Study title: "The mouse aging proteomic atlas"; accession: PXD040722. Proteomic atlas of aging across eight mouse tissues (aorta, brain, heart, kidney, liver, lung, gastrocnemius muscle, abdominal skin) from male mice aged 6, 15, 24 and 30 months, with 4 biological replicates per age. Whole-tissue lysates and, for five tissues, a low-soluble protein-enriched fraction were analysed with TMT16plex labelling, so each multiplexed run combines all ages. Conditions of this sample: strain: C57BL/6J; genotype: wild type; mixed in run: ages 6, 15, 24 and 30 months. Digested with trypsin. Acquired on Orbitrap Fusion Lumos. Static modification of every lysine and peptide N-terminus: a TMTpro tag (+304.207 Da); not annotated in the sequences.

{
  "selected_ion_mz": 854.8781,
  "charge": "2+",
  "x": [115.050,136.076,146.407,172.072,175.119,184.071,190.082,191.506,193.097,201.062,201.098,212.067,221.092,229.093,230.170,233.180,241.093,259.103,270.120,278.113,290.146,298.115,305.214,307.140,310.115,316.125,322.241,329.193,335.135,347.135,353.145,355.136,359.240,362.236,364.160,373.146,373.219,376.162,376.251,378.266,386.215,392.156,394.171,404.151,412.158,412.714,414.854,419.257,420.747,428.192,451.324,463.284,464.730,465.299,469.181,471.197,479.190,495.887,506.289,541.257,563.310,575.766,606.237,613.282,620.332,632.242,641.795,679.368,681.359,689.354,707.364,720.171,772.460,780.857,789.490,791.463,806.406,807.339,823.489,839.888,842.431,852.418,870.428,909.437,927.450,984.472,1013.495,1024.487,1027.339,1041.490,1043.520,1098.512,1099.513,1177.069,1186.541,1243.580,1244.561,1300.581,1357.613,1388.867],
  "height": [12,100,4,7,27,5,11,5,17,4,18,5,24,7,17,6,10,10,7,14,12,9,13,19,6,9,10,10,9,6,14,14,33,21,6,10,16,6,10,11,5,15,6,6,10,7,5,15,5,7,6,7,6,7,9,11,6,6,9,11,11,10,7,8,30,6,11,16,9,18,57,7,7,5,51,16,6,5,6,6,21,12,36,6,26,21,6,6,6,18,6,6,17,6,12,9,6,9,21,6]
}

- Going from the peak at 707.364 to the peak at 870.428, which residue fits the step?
  Gap 163.064: tyrosine (Y), residue mass 163.063.

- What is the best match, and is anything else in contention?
  1. GGSGGSYGGGGSGGGYGGG (99%)

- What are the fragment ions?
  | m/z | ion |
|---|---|
| 115.050 | y2-H2O+ |
| 136.076 | immonium Y |
| 172.072 | y3-H2O+ |
| 190.082 | y3+ |
| 229.093 | internal-GGGG |
| 259.103 | internal-GSGG |
| 278.113 | internal-YGG |
| 305.214 | intact tag |
| 335.135 | y4-H2O+ |
| 353.145 | y4+ |
| 362.236 | b1+ |
| 419.257 | b2+ |
| 506.289 | b3+ |
| 563.310 | b4+ |
| 620.332 | b5+ |
| 679.368 | a6+ |
| 689.354 | b6-H2O+ |
| 707.364 | b6+ |
| 842.431 | a7+ |
| 852.418 | b7-H2O+ |
| 870.428 | b7+ |
| 909.437 | b8-H2O+ |
| 927.450 | b8+ |
| 984.472 | b9+ |
| 1013.495 | a10+ |
| 1041.490 | b10+ |
| 1098.512 | b11+ |

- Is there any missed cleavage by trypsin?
  Count: 0.

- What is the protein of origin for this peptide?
  Keratin, type I cytoskeletal 9 (KRT9, P35527, Homo sapiens), residues 491 to 509.

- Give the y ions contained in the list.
  y3 and y4.

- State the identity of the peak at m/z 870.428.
  At m/z 870.428 the ion is b7+, which denotes the first 7 residues (GGSGGSY), charge 1+.